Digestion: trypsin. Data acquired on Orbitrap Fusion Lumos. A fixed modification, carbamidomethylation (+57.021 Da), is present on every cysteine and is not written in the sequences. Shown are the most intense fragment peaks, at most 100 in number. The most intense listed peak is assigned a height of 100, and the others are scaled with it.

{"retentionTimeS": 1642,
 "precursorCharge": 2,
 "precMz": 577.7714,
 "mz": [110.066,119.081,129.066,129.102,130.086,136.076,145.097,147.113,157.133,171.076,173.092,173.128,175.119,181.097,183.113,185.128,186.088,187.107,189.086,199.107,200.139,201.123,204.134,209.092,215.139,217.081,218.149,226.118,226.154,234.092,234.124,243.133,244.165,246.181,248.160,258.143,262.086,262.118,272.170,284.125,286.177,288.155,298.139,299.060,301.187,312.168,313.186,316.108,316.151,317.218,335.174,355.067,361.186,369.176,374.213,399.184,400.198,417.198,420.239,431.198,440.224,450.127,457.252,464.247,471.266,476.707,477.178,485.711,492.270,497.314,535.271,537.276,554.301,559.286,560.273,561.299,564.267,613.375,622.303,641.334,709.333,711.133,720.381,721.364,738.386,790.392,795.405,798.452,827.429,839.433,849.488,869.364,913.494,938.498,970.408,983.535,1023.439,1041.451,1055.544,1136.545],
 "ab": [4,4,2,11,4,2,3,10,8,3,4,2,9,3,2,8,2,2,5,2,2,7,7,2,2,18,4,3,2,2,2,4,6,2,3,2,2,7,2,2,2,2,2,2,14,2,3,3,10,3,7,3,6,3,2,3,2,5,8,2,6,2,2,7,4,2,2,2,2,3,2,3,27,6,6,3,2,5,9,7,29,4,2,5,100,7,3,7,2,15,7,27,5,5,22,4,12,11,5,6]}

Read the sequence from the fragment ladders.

For the precursor at m/z 577.7714 in charge state 2+, the neutral mass is 1153.528 Da.

Start at 19.018 (water plus a proton) and follow the y series from the C-terminus:
y1 147.113: +128.095 = K
y2 246.181: +99.068 = V
y ion 535.271: +289.090 = perhaps C(+57.02) + E (order unknown)
y ion 622.303: +87.032 = S
y ion 709.333: +87.030 = S
y ion 869.364: +160.031 = C(+57.02)
y ion 970.408: +101.044 = T
y ion 1041.451: +71.043 = A
MH+ exceeds the last y ion by 113.08, corresponding to L/I

b series, read from the N-terminus, starting from a proton (1.007):
b2 185.128: +184.121 = perhaps A + L/I (order unknown)
b3 286.177: +101.049 = T

From these steps alone: LATCSS[289.090]VK. Mass does not tell L from I, so L stands for either.

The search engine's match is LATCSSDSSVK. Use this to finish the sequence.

- DSS: calculated 289.091, observed 289.090
Its calculated mass is 1153.529 Da, and the precursor gives 1153.528.

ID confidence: almost certain
Matched peaks: 129.102 y1-H2O, 130.086 y1-NH3, 147.113 y1, 157.133 a2, 185.128 b2, 246.181 y2, 286.177 b3, 450.127 int. CSSD, 476.707 y9-H2O^2, 485.711 y9^2, 535.271 y5, 622.303 y6, 709.333 y7, 869.364 y8, 970.408 y9, 1023.439 y10-H2O, 1041.451 y10